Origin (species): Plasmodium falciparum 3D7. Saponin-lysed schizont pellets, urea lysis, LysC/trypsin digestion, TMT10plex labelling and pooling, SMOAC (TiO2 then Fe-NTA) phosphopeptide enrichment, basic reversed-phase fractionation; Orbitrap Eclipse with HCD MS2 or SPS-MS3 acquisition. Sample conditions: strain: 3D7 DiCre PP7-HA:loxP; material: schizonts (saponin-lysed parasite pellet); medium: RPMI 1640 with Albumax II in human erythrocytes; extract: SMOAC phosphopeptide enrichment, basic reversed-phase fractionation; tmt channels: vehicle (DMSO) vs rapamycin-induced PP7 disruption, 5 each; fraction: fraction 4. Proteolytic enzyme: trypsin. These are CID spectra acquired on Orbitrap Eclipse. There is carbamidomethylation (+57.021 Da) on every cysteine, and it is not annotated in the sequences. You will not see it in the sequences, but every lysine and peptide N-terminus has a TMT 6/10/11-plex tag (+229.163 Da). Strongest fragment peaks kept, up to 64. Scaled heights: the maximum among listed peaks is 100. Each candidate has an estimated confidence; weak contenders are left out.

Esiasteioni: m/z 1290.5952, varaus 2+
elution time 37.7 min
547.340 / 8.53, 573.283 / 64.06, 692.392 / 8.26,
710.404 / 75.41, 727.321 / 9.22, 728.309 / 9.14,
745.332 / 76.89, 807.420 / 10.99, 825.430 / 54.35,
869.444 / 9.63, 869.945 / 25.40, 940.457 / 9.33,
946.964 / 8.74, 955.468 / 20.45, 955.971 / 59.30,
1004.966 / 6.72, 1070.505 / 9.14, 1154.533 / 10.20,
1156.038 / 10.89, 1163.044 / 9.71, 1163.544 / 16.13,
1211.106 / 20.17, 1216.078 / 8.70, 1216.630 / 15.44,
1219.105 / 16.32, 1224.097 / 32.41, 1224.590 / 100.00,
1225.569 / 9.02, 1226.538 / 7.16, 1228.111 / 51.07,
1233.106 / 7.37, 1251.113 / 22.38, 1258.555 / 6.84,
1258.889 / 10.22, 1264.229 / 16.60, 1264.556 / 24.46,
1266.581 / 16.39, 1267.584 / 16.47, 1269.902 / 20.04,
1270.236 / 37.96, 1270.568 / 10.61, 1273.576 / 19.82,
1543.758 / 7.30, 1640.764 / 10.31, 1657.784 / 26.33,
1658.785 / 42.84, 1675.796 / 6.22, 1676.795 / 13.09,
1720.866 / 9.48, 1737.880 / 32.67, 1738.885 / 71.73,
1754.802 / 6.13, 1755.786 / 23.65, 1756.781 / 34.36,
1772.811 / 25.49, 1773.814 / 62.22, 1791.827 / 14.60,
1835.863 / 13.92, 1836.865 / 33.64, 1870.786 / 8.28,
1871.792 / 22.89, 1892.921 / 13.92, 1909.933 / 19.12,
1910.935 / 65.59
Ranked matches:
1) NNDGDNKS(+79.97)QEDDYGNK (very likely)
Mods: phosphorylation on S8
Chemical formula: C94[13C]12H166N26[15N]3O43P
Mass error: +0.5 ppm
Matched intensity: 37%
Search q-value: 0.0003
Protein match: Protein PFC0760c (PFC0760c, O77384)
Location: 1078-1093
Order not fixed by the main ion series: N1-D3, G4-D5, N6-K7, S8-E10, G14-K16
Annotated peaks:
547.340 / 8.53 "y3", 573.283 / 64.06 "b3", 692.392 / 8.26 "y4-H2O",
710.404 / 75.41 "y4", 727.321 / 9.22 "b5-H2O", 728.309 / 9.14 "b5-NH3",
745.332 / 76.89 "b5", 807.420 / 10.99 "y5-H2O", 825.430 / 54.35 "y5",
869.444 / 9.63 "y11-H3PO4²⁺", 869.945 / 25.40 "?", 940.457 / 9.33 "y6",
946.964 / 8.74 "?", 955.468 / 20.45 "y13-H3PO4²⁺", 955.971 / 59.30 "?",
1004.966 / 6.72 "?", 1070.505 / 9.14 "?", 1154.533 / 10.20 "?",
1156.038 / 10.89 "?", 1163.044 / 9.71 "?", 1163.544 / 16.13 "?",
1211.106 / 20.17 "?", 1216.078 / 8.70 "?", 1216.630 / 15.44 "b7",
1219.105 / 16.32 "?", 1224.097 / 32.41 "?", 1224.590 / 100.00 "?",
1225.569 / 9.02 "?", 1226.538 / 7.16 "?", 1228.111 / 51.07 "?",
1233.106 / 7.37 "?", 1251.113 / 22.38 "?", 1258.555 / 6.84 "?",
1258.889 / 10.22 "?", 1264.229 / 16.60 "?", 1264.556 / 24.46 "?",
1266.581 / 16.39 "y9-H3PO4", 1267.584 / 16.47 "y9-H3PO4 iso1", 1269.902 / 20.04 "?",
1270.236 / 37.96 "?", 1270.568 / 10.61 "?", 1273.576 / 19.82 "?",
1543.758 / 7.30 "?", 1640.764 / 10.31 "?", 1657.784 / 26.33 "b11-H3PO4",
1658.785 / 42.84 "b11-H3PO4 iso1", 1675.796 / 6.22 "?", 1676.795 / 13.09 "?",
1720.866 / 9.48 "?", 1737.880 / 32.67 "y11-H3PO4", 1738.885 / 71.73 "?",
1754.802 / 6.13 "?", 1755.786 / 23.65 "?", 1756.781 / 34.36 "?",
1772.811 / 25.49 "b12-H3PO4", 1773.814 / 62.22 "?", 1791.827 / 14.60 "?",
1835.863 / 13.92 "y11", 1836.865 / 33.64 "?", 1870.786 / 8.28 "b12",
1871.792 / 22.89 "?", 1892.921 / 13.92 "?", 1909.933 / 19.12 "y13-H3PO4",
1910.935 / 65.59 "?"